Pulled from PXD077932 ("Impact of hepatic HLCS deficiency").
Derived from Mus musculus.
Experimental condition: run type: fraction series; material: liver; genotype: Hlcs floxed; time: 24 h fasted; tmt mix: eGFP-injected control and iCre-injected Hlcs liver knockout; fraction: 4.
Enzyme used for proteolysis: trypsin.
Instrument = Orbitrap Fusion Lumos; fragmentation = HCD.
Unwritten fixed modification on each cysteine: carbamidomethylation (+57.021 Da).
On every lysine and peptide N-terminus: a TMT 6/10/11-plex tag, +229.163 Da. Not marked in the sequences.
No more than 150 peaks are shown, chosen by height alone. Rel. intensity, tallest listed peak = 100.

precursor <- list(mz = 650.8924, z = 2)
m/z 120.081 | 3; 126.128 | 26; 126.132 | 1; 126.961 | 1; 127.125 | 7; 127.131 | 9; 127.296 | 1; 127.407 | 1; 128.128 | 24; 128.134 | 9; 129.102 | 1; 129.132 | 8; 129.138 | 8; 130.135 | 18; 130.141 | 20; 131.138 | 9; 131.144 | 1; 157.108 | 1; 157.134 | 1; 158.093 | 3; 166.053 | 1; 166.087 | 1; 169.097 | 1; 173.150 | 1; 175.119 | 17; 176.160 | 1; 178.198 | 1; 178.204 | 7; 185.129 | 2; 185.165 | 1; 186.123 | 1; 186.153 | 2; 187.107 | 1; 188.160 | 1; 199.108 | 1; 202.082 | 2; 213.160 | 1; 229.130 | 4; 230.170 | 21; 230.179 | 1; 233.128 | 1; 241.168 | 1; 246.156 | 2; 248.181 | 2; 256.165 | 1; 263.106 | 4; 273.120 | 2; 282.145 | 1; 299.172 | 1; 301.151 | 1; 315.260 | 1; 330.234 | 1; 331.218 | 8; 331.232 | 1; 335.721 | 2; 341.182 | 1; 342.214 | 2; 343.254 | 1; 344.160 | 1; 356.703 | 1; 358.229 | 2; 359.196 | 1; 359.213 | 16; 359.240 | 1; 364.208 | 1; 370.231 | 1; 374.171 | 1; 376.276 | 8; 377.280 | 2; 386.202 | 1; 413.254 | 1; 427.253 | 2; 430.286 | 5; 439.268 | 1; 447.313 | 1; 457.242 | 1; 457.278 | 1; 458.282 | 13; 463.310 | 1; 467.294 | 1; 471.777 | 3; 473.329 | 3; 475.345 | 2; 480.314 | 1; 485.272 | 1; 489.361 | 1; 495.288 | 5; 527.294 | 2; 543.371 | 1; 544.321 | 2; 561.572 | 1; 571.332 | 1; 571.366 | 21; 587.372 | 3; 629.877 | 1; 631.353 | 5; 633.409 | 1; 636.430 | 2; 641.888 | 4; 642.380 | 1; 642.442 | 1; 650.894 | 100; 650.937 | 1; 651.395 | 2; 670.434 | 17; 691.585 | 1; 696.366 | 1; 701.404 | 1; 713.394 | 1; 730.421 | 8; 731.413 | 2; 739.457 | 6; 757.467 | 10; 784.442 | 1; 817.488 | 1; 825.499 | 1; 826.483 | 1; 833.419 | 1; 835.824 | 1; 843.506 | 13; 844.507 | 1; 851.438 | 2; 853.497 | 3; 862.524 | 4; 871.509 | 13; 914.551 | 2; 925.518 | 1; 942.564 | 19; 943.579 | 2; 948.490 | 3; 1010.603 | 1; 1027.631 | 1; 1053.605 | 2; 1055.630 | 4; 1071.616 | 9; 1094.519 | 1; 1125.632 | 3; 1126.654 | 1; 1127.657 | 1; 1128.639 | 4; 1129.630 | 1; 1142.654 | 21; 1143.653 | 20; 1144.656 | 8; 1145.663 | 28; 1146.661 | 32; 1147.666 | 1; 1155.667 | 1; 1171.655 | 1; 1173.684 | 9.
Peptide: EVLVSNALAR
Chance of being right: 0.99
Modified residues: only the fixed ones; Formula: C54[13C]4H102N15[15N]O17; Calculated monoisotopic mass: 1299.7713 Da; Precursor mass error: -0.8 ppm; Matched intensity: 63%; Order taken from the database: none
Ion assignments: 175.119 y1, 246.156 y2, 359.240 y3, 544.321 y5, 631.353 y6, 730.421 y7, 843.506 y8, 359.213 b1, 458.282 b2, 571.366 b3, 670.434 b4, 757.467 b5, 871.509 b6, 1055.630 b8, 157.108 y1-H2O, 158.093 y1-NH3, 229.130 y2-NH3, 342.214 y3-NH3, 413.254 y4-NH3, 527.294 y5-NH3, 713.394 y7-NH3, 825.499 y8-H2O, 826.483 y8-NH3, 739.457 b5-H2O, 853.497 b6-H2O, 925.518 b7-NH3, 331.218 a1, 430.286 a2, 543.371 a3, 642.442 a4, 1027.631 a8, 641.888 precursor-H2O^2, 642.380 precursor-NH3^2, 650.894 precursor^2, 157.134 int(AL-CO), 169.097 int(VS-H2O), 185.129 int(AL), 185.165 int(VL-CO), 187.107 int(VS), 202.082 int(SN), 213.160 int(VL), 256.165 int(ALA), 273.120 int(SNA), 299.172 int(NAL), 301.151 int(VSN), 386.202 int(SNAL), 230.170 whole tag, 126.128 tag reporter, 126.132 tag reporter, 127.125 tag reporter, 127.131 tag reporter, 128.128 tag reporter, 128.134 tag reporter, 129.132 tag reporter, 129.138 tag reporter, 130.135 tag reporter, 130.141 tag reporter, 131.138 tag reporter, 131.144 tag reporter, 651.395 precursor^2 iso1, 844.507 y8 iso1